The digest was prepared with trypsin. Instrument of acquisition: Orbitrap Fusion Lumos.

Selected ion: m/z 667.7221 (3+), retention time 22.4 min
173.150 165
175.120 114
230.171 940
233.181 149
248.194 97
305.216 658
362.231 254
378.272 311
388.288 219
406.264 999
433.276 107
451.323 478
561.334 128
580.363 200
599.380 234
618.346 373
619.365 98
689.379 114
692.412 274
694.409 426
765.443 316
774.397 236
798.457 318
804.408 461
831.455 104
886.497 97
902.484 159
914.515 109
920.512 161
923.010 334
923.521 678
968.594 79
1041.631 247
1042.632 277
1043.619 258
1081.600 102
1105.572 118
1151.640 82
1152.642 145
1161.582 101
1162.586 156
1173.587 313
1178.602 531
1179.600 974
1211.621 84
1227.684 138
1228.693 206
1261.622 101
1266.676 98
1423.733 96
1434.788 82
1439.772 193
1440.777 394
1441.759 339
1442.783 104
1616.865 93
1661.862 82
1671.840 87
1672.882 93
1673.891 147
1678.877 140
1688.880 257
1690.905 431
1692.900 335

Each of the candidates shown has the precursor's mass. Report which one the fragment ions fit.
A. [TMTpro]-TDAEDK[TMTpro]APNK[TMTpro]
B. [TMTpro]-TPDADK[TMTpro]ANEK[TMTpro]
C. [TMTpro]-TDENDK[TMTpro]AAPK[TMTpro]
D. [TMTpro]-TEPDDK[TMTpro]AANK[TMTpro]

Option: B; peptide: [TMTpro]-TPDADK[TMTpro]ANEK[TMTpro]. How many b and y ions match? 3 for A, 11 for B, 3 for C and 3 for D.

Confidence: very strong, 99%
Fragment ions: 451.323 y1 | 580.363 y2 | 694.409 y3 | 765.443 y4 | 599.380 y5²⁺ | 692.412 y7²⁺ | 798.457 y9²⁺ | 406.264 b1 | 618.346 b3 | 689.379 b4 | 804.408 b5 | 378.272 a1 | 831.455 int(PDADK[TMTpro]) | 305.216 whole tag